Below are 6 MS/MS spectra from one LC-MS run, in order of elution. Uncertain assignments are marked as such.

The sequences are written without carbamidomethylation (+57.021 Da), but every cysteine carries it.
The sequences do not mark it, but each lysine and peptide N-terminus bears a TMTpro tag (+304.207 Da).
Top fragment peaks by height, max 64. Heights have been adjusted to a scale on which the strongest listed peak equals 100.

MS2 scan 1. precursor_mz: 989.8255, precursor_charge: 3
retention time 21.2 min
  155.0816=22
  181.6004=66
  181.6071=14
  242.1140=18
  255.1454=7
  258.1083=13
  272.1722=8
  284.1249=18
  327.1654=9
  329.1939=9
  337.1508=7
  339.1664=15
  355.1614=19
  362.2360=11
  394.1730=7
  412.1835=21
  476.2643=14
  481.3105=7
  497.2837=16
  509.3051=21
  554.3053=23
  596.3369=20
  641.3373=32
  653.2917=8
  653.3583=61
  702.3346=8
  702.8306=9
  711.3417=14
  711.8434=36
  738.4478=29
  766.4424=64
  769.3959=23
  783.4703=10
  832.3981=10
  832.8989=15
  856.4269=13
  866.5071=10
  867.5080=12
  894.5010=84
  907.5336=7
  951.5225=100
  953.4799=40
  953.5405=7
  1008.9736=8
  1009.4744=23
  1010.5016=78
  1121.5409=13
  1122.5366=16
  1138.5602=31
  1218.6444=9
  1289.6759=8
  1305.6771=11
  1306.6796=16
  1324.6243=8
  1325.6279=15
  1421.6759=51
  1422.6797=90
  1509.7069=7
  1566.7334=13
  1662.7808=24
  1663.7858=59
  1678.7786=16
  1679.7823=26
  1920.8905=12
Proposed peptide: GFSGLQGPP[+15.9949]GSPGSPGEQGPSGASGPAGPR
Estimated confidence: likely, 65%
Annotation:
  155.0816=22 <internal GP>
  181.6004=66 <none>
  181.6071=14 <none>
  242.1140=18 <internal GSP>
  255.1454=7 <y2-NH3>
  258.1083=13 <internal EQ>
  272.1722=8 <y2>
  284.1249=18 <internal PGE>
  327.1654=9 <none>
  329.1939=9 <y3>
  337.1508=7 <none>
  339.1664=15 <internal PGSP>
  355.1614=19 <internal PP[+15.9949]GS>
  362.2360=11 <b1>
  394.1730=7 <none>
  412.1835=21 <internal PGEQ>
  476.2643=14 <none>
  481.3105=7 <a2>
  497.2837=16 <y5>
  509.3051=21 <b2>
  554.3053=23 <y6>
  596.3369=20 <b3>
  641.3373=32 <y7>
  653.2917=8 <none>
  653.3583=61 <b4>
  702.3346=8 <y16-H2O++>
  702.8306=9 <y16-NH3++>
  711.3417=14 <y16++>
  711.8434=36 <none>
  738.4478=29 <a5>
  766.4424=64 <b5>
  769.3959=23 <y9>
  783.4703=10 <none>
  832.3981=10 <none>
  832.8989=15 <none>
  856.4269=13 <y10>
  866.5071=10 <a6>
  867.5080=12 <a6 M+1>
  894.5010=84 <b6>
  907.5336=7 <none>
  951.5225=100 <b7>
  953.4799=40 <y11>
  953.5405=7 <none>
  1008.9736=8 <y23++>
  1009.4744=23 <none>
  1010.5016=78 <y12>
  1121.5409=13 <y13-NH3>
  1122.5366=16 <y13-NH3 M+1>
  1138.5602=31 <y13>
  1218.6444=9 <b10>
  1289.6759=8 <none>
  1305.6771=11 <b11>
  1306.6796=16 <b11 M+1>
  1324.6243=8 <y15>
  1325.6279=15 <none>
  1421.6759=51 <y16>
  1422.6797=90 <none>
  1509.7069=7 <none>
  1566.7334=13 <none>
  1662.7808=24 <y19>
  1663.7858=59 <none>
  1678.7786=16 <none>
  1679.7823=26 <none>
  1920.8905=12 <none>

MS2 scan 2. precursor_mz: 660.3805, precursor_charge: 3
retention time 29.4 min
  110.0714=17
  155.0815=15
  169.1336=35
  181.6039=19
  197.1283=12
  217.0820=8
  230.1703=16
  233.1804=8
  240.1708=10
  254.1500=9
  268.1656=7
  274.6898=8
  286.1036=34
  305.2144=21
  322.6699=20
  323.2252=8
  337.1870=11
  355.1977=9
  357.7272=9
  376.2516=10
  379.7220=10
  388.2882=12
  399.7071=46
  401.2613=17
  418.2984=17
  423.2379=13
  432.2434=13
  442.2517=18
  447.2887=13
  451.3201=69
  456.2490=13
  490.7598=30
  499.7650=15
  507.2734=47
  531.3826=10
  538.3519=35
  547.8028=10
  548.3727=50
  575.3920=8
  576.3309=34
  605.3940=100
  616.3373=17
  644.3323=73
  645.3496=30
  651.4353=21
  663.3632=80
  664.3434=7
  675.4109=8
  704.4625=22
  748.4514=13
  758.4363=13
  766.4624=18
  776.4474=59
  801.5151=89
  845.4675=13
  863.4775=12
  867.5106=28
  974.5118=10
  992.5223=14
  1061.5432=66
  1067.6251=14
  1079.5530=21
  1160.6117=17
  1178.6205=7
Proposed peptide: AAESISESVPVGPK
Estimated confidence: confident, 99%
Monoisotopic mass: 1978.1232 Da
Organism: Mus musculus
Peptide ends: one end was not made by the enzyme
Annotation:
  110.0714=17 <none>
  155.0815=15 <internal GP>
  169.1336=35 <internal VP-CO>
  181.6039=19 <none>
  197.1283=12 <internal VP>
  217.0820=8 <internal ES>
  230.1703=16 <none>
  233.1804=8 <none>
  240.1708=10 <none>
  254.1500=9 <internal PVG>
  268.1656=7 <none>
  274.6898=8 <y2++>
  286.1036=34 <none>
  305.2144=21 <tag ion>
  322.6699=20 <none>
  323.2252=8 <none>
  337.1870=11 <none>
  355.1977=9 <none>
  357.7272=9 <none>
  376.2516=10 <b1>
  379.7220=10 <none>
  388.2882=12 <none>
  399.7071=46 <none>
  401.2613=17 <y5++>
  418.2984=17 <none>
  423.2379=13 <none>
  432.2434=13 <none>
  442.2517=18 <none>
  447.2887=13 <b2>
  451.3201=69 <y1>
  456.2490=13 <none>
  490.7598=30 <none>
  499.7650=15 <none>
  507.2734=47 <none>
  531.3826=10 <none>
  538.3519=35 <none>
  547.8028=10 <none>
  548.3727=50 <y2>
  575.3920=8 <none>
  576.3309=34 <b3>
  605.3940=100 <y3>
  616.3373=17 <none>
  644.3323=73 <none>
  645.3496=30 <b4-H2O>
  651.4353=21 <none>
  663.3632=80 <b4>
  664.3434=7 <none>
  675.4109=8 <none>
  704.4625=22 <y4>
  748.4514=13 <a5>
  758.4363=13 <b5-H2O>
  766.4624=18 <none>
  776.4474=59 <b5>
  801.5151=89 <y5>
  845.4675=13 <b6-H2O>
  863.4775=12 <b6>
  867.5106=28 <none>
  974.5118=10 <b7-H2O>
  992.5223=14 <b7>
  1061.5432=66 <b8-H2O>
  1067.6251=14 <none>
  1079.5530=21 <b8>
  1160.6117=17 <b9-H2O>
  1178.6205=7 <b9>

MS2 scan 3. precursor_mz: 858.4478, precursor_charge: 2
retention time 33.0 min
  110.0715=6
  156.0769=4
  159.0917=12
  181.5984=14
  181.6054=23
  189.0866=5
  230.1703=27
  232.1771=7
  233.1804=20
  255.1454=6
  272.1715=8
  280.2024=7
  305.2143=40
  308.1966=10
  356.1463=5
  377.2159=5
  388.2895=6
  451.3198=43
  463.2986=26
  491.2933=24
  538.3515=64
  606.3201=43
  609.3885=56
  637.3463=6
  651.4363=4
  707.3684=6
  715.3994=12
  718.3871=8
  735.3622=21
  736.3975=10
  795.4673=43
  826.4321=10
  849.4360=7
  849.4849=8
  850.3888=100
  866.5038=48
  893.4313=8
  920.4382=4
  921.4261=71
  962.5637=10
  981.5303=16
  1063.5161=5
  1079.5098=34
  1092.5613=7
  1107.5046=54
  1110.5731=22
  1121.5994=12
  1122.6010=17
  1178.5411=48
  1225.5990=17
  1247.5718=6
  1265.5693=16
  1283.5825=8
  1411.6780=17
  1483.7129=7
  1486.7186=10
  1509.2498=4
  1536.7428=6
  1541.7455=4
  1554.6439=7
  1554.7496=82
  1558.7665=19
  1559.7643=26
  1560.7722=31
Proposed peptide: WDEDAWASK
Estimated confidence: confident, 99%
Monoisotopic mass: 1714.8812 Da
Organism: Mus musculus
Peptide ends: one end was not made by the enzyme
Annotation:
  110.0715=6 <none>
  156.0769=4 <none>
  159.0917=12 <W immonium>
  181.5984=14 <none>
  181.6054=23 <none>
  189.0866=5 <none>
  230.1703=27 <none>
  232.1771=7 <none>
  233.1804=20 <none>
  255.1454=6 <none>
  272.1715=8 <none>
  280.2024=7 <none>
  305.2143=40 <tag ion>
  308.1966=10 <none>
  356.1463=5 <none>
  377.2159=5 <none>
  388.2895=6 <none>
  451.3198=43 <y1>
  463.2986=26 <a1>
  491.2933=24 <b1>
  538.3515=64 <y2>
  606.3201=43 <b2>
  609.3885=56 <y3>
  637.3463=6 <none>
  651.4363=4 <none>
  707.3684=6 <a3>
  715.3994=12 <none>
  718.3871=8 <none>
  735.3622=21 <b3>
  736.3975=10 <none>
  795.4673=43 <y4>
  826.4321=10 <none>
  849.4360=7 <precursor-H2O++>
  849.4849=8 <y5-NH3>
  850.3888=100 <b4>
  866.5038=48 <y5>
  893.4313=8 <a5>
  920.4382=4 <none>
  921.4261=71 <b5>
  962.5637=10 <none>
  981.5303=16 <y6>
  1063.5161=5 <none>
  1079.5098=34 <a6>
  1092.5613=7 <y7-H2O>
  1107.5046=54 <b6>
  1110.5731=22 <y7>
  1121.5994=12 <none>
  1122.6010=17 <none>
  1178.5411=48 <b7>
  1225.5990=17 <y8>
  1247.5718=6 <b8-H2O>
  1265.5693=16 <b8>
  1283.5825=8 <none>
  1411.6780=17 <none>
  1483.7129=7 <none>
  1486.7186=10 <none>
  1509.2498=4 <none>
  1536.7428=6 <none>
  1541.7455=4 <none>
  1554.6439=7 <none>
  1554.7496=82 <none>
  1558.7665=19 <none>
  1559.7643=26 <none>
  1560.7722=31 <none>

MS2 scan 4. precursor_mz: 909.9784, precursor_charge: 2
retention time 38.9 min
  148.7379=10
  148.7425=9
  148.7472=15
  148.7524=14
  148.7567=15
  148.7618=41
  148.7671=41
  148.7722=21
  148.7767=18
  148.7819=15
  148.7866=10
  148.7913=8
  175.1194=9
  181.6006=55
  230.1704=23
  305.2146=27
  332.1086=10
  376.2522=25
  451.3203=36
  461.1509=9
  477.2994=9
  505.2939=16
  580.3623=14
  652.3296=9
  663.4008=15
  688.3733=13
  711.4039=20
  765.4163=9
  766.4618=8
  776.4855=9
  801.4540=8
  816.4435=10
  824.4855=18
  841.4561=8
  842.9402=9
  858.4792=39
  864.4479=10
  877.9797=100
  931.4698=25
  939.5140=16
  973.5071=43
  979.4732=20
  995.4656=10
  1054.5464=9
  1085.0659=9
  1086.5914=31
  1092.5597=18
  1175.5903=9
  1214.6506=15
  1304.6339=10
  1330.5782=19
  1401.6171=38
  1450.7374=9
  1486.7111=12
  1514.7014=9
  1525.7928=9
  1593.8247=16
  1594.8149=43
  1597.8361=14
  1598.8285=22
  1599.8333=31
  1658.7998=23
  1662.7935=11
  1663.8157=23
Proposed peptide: AEM[+15.9949]LDDLMEK
Estimated confidence: confident, 99%
Monoisotopic mass: 1817.9400 Da
Organism: Mus musculus
Peptide ends: one end was not made by the enzyme
Annotation:
  148.7379=10 <none>
  148.7425=9 <none>
  148.7472=15 <none>
  148.7524=14 <none>
  148.7567=15 <none>
  148.7618=41 <none>
  148.7671=41 <none>
  148.7722=21 <none>
  148.7767=18 <none>
  148.7819=15 <none>
  148.7866=10 <none>
  148.7913=8 <none>
  175.1194=9 <none>
  181.6006=55 <none>
  230.1704=23 <none>
  305.2146=27 <tag ion>
  332.1086=10 <none>
  376.2522=25 <b1>
  451.3203=36 <y1>
  461.1509=9 <none>
  477.2994=9 <a2>
  505.2939=16 <b2>
  580.3623=14 <y2>
  652.3296=9 <b3>
  663.4008=15 <none>
  688.3733=13 <none>
  711.4039=20 <y3>
  765.4163=9 <b4>
  766.4618=8 <none>
  776.4855=9 <none>
  801.4540=8 <none>
  816.4435=10 <b5-CH4SO>
  824.4855=18 <y4>
  841.4561=8 <none>
  842.9402=9 <none>
  858.4792=39 <none>
  864.4479=10 <none>
  877.9797=100 <precursor-CH4SO++>
  931.4698=25 <b6-CH4SO>
  939.5140=16 <y5>
  973.5071=43 <none>
  979.4732=20 <none>
  995.4656=10 <b6>
  1054.5464=9 <y6>
  1085.0659=9 <none>
  1086.5914=31 <none>
  1092.5597=18 <none>
  1175.5903=9 <b8-CH4SO>
  1214.6506=15 <none>
  1304.6339=10 <b9-CH4SO>
  1330.5782=19 <none>
  1401.6171=38 <none>
  1450.7374=9 <none>
  1486.7111=12 <none>
  1514.7014=9 <none>
  1525.7928=9 <none>
  1593.8247=16 <none>
  1594.8149=43 <none>
  1597.8361=14 <none>
  1598.8285=22 <none>
  1599.8333=31 <none>
  1658.7998=23 <none>
  1662.7935=11 <none>
  1663.8157=23 <none>

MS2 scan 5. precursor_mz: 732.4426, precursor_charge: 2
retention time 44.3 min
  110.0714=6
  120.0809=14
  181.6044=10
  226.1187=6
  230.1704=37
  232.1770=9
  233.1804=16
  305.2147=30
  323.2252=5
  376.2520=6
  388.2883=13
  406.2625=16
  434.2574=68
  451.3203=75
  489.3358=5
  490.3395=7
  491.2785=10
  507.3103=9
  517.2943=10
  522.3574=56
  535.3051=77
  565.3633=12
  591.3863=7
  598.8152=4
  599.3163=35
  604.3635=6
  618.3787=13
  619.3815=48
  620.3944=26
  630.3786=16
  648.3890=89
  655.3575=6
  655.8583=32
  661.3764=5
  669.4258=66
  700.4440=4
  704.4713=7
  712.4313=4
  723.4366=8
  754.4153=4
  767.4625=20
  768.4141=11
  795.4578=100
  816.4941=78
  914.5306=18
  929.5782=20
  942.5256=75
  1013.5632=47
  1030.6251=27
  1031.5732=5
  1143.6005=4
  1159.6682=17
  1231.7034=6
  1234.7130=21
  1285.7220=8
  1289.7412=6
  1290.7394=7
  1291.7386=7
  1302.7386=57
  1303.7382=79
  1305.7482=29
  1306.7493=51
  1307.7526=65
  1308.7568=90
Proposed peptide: ETIFFAK
Estimated confidence: confident, 99%
Monoisotopic mass: 1462.8681 Da
Organism: Mus musculus
Peptide ends: one end was not made by the enzyme
Annotation:
  110.0714=6 <none>
  120.0809=14 <F immonium>
  181.6044=10 <none>
  226.1187=6 <none>
  230.1704=37 <none>
  232.1770=9 <none>
  233.1804=16 <none>
  305.2147=30 <tag ion>
  323.2252=5 <none>
  376.2520=6 <none>
  388.2883=13 <none>
  406.2625=16 <a1>
  434.2574=68 <b1>
  451.3203=75 <y1>
  489.3358=5 <none>
  490.3395=7 <none>
  491.2785=10 <none>
  507.3103=9 <a2>
  517.2943=10 <b2-H2O>
  522.3574=56 <y2>
  535.3051=77 <b2>
  565.3633=12 <none>
  591.3863=7 <none>
  598.8152=4 <none>
  599.3163=35 <none>
  604.3635=6 <none>
  618.3787=13 <none>
  619.3815=48 <none>
  620.3944=26 <a3>
  630.3786=16 <b3-H2O>
  648.3890=89 <b3>
  655.3575=6 <none>
  655.8583=32 <none>
  661.3764=5 <none>
  669.4258=66 <y3>
  700.4440=4 <none>
  704.4713=7 <none>
  712.4313=4 <none>
  723.4366=8 <precursor-H2O++>
  754.4153=4 <none>
  767.4625=20 <a4>
  768.4141=11 <none>
  795.4578=100 <b4>
  816.4941=78 <y4>
  914.5306=18 <a5>
  929.5782=20 <y5>
  942.5256=75 <b5>
  1013.5632=47 <b6>
  1030.6251=27 <y6>
  1031.5732=5 <none>
  1143.6005=4 <none>
  1159.6682=17 <none>
  1231.7034=6 <none>
  1234.7130=21 <none>
  1285.7220=8 <none>
  1289.7412=6 <none>
  1290.7394=7 <none>
  1291.7386=7 <none>
  1302.7386=57 <none>
  1303.7382=79 <none>
  1305.7482=29 <none>
  1306.7493=51 <none>
  1307.7526=65 <none>
  1308.7568=90 <none>

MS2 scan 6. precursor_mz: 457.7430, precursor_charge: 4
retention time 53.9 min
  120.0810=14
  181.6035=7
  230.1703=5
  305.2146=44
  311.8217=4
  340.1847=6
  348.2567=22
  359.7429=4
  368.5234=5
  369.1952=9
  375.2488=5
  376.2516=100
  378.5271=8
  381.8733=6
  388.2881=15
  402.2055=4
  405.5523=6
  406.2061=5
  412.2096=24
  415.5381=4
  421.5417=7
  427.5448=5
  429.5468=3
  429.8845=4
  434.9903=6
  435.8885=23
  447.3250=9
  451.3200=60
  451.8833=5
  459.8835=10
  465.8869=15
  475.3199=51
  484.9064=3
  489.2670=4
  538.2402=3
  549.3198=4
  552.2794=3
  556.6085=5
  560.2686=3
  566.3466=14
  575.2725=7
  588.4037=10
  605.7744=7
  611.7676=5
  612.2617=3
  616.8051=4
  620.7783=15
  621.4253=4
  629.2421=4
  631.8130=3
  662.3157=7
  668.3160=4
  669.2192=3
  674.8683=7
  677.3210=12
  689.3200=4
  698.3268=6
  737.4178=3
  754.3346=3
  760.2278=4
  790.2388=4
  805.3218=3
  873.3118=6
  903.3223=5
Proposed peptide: AVLFCLSEDK with a calcium ion in place of two protons (+37.947 Da); the site is not settled
Estimated confidence: probable, 90%
Organism: Mus musculus
Annotation:
  120.0810=14 <F immonium>
  181.6035=7 <none>
  230.1703=5 <none>
  305.2146=44 <tag ion>
  311.8217=4 <none>
  340.1847=6 <none>
  348.2567=22 <a1>
  359.7429=4 <none>
  368.5234=5 <none>
  369.1952=9 <none>
  375.2488=5 <none>
  376.2516=100 <b1>
  378.5271=8 <none>
  381.8733=6 <none>
  388.2881=15 <none>
  402.2055=4 <none>
  405.5523=6 <none>
  406.2061=5 <none>
  412.2096=24 <none>
  415.5381=4 <none>
  421.5417=7 <none>
  427.5448=5 <none>
  429.5468=3 <none>
  429.8845=4 <none>
  434.9903=6 <none>
  435.8885=23 <none>
  447.3250=9 <a2>
  451.3200=60 <y1>
  451.8833=5 <none>
  459.8835=10 <none>
  465.8869=15 <none>
  475.3199=51 <b2>
  484.9064=3 <none>
  489.2670=4 <none>
  538.2402=3 <y6-H2O++>
  549.3198=4 <y2-NH3>
  552.2794=3 <none>
  556.6085=5 <none>
  560.2686=3 <none>
  566.3466=14 <y2>
  575.2725=7 <none>
  588.4037=10 <b3>
  605.7744=7 <none>
  611.7676=5 <y7-H2O++>
  612.2617=3 <y7-NH3++>
  616.8051=4 <none>
  620.7783=15 <y7++>
  621.4253=4 <none>
  629.2421=4 <none>
  631.8130=3 <none>
  662.3157=7 <none>
  668.3160=4 <y8-H2O++>
  669.2192=3 <none>
  674.8683=7 <none>
  677.3210=12 <y8++>
  689.3200=4 <none>
  698.3268=6 <none>
  737.4178=3 <none>
  754.3346=3 <none>
  760.2278=4 <none>
  790.2388=4 <none>
  805.3218=3 <none>
  873.3118=6 <none>
  903.3223=5 <none>

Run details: The origin of the sample is Mus musculus. Reduction, alkylation, SP3 cleanup, trypsin/Lys-C digestion, TMTpro-16plex labelling, pooling, basic pH reverse-phase fractionation (24 fractions, 12 analysed), stage-tip desalting, LC-MS/MS on Orbitrap Eclipse. Sample details: multiplex: pooled TMTpro-16plex channels of mixed experimental conditions. Digestion enzyme: trypsin. Peptides were fragmented with HCD and the spectra were recorded on Orbitrap Eclipse.